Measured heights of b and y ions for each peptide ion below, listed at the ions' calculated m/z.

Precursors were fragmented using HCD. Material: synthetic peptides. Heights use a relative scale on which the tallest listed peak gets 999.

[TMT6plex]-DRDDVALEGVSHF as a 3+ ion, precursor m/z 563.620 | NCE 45
166.086(100) [y1], 251.153(30) [b2++], 303.145(280) [y2], 308.666(210) [b3++],
345.197(80) [b1], 366.180(999) [b4++], 390.177(70) [y3], 415.714(240) [b5++],
451.232(559) [b6++], 501.298(20) [b2], 507.775(330) [b7++], 572.296(340) [b8++],
600.807(579) [b9++], 616.325(40) [b3], 650.341(30) [b10++], 731.352(130) [b4],
830.421(80) [b5], 859.431(20) [y8], 901.458(160) [b6], 1014.542(50) [b7],
1143.584(60) [b8], 1200.606(150) [b9]

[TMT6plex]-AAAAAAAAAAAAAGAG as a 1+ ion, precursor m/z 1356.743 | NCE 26
372.244(40) [b2], 443.282(100) [b3], 514.319(110) [b4], 585.356(220) [b5],
656.393(340) [b6], 727.430(430) [b7], 798.467(709) [b8], 869.504(729) [b9],
940.541(899) [b10], 1011.578(999) [b11], 1082.616(919) [b12], 1153.653(779) [b13],
1210.674(400) [b14], 1281.711(529) [b15]

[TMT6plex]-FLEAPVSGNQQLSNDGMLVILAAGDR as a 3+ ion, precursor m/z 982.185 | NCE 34
175.119(250) [y1], 347.167(90) [y3], 377.239(100) [b1], 418.204(220) [y4],
489.242(290) [y5], 490.323(190) [b2], 602.326(410) [y6], 619.365(529) [b3],
690.402(999) [b4], 715.410(450) [y7], 787.455(100) [b5], 814.478(260) [y8],
886.524(939) [b6], 927.562(340) [y9], 973.556(230) [b7], 1030.577(90) [b8],
1115.624(420) [y11], 1144.620(270) [b9], 1230.651(80) [y12], 1272.679(200) [b10],
1344.694(160) [y13], 1431.726(440) [y14], 1544.810(80) [y15]

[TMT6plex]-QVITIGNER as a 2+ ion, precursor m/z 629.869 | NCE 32
175.119(999) [y1], 304.162(270) [y2], 358.229(519) [b1], 457.297(370) [b2],
475.226(60) [y4], 570.381(270) [b3], 588.310(90) [y5], 671.429(290) [b4],
689.358(260) [y6], 784.513(90) [b5], 802.442(270) [y7], 841.534(80) [b6],
901.510(270) [y8], 1084.620(130) [b8]

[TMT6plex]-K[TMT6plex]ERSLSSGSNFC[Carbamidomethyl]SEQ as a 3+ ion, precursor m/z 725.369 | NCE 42
147.076(280) [y1], 276.119(10) [y2], 436.790(20) [b3++], 480.306(20) [b4++],
536.848(20) [b5++], 580.364(20) [b6++], 587.428(30) [b1], 623.880(20) [b7++],
652.390(100) [b8++], 695.906(190) [b9++], 716.471(30) [b2], 752.928(999) [b10++],
826.462(90) [b11++], 906.477(20) [b12++], 949.993(20) [b13++], 1504.848(20) [b10]

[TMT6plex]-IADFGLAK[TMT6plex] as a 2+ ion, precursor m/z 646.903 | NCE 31
343.254(450) [b1], 376.276(300) [y1], 414.291(200) [b2], 447.313(180) [y2],
529.318(999) [b3], 560.397(70) [y3], 617.418(280) [y4], 676.387(150) [b4],
733.408(110) [b5], 764.487(819) [y5], 846.492(160) [b6], 879.514(250) [y6],
917.529(120) [b7], 950.551(579) [y7]

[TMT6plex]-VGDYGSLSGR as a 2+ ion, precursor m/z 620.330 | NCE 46
175.119(549) [y1], 232.140(150) [y2], 319.172(140) [y3], 329.239(200) [b1],
386.260(120) [b2], 432.257(90) [y4], 501.287(999) [b3], 519.289(50) [y5],
576.310(110) [y6], 664.350(160) [b4], 721.372(490) [b5], 739.373(739) [y7],
808.404(310) [b6], 854.400(30) [y8], 911.422(110) [y9], 921.488(20) [b7]